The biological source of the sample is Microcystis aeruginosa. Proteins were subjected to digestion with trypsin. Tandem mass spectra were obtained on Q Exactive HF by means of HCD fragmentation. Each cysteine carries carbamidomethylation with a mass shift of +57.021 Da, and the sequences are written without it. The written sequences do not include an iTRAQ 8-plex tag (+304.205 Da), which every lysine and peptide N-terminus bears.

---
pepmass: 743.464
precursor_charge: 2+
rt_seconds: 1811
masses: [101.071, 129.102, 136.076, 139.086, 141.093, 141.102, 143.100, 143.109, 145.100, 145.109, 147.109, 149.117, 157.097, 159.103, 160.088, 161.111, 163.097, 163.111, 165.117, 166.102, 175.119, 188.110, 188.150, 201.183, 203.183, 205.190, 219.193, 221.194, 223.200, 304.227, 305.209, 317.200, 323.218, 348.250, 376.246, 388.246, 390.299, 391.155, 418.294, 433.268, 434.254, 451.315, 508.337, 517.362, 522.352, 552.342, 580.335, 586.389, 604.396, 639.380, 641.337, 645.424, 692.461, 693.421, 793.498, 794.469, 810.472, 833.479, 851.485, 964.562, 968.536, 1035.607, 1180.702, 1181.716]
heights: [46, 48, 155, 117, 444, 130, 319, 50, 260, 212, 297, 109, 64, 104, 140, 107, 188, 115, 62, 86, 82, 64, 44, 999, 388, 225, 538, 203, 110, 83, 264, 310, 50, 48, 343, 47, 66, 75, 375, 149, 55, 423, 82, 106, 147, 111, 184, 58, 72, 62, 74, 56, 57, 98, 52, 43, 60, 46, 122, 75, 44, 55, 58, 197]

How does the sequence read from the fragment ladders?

For the precursor at m/z 743.464 in charge state 2+, the neutral mass is 1484.913 Da.

y series, read from the C-terminus, starting from water plus a proton (19.018):
y1 451.315: +432.297 = K(+304.21)
y2 522.352: +71.037 = A
y4 692.461: +170.109 = a gap that fits A + V, or G + L/I (order open)
y5 793.498: +101.037 = T
Final y -> MH+: 692.42 = a gap, not read here

b-ion ladder, read starting at the N-terminus, from a single proton (1.007):
b1 376.246: +375.239 = A with the terminal +304.21
b2 433.268: +57.022 = G
b3 580.335: +147.067 = F
b4 693.421: +113.086 = L/I
b5 794.469: +101.048 = T
b6 851.485: +57.016 = G
b7 964.562: +113.077 = L/I
b8 1035.607: +71.045 = A
The whole peptide (MH+ - H2O) lies 432.30 above the last b ion, matching K(+304.21)

For the matched peptide, AGFLTGIAK, the calculated mass is 1484.918 Da. The masses do not tell L from I, so that choice is not read from the ladders.

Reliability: secure, 99%
Fragment matches: 451.315 y1 | 522.352 y2 | 692.461 y4 | 793.498 y5 | 376.246 b1 | 433.268 b2 | 580.335 b3 | 693.421 b4 | 794.469 b5 | 851.485 b6 | 964.562 b7 | 1035.607 b8 | 388.246 y5-H2O(2+) | 833.479 b6-H2O | 348.250 a1 | 552.342 a3 | 305.209 tag ion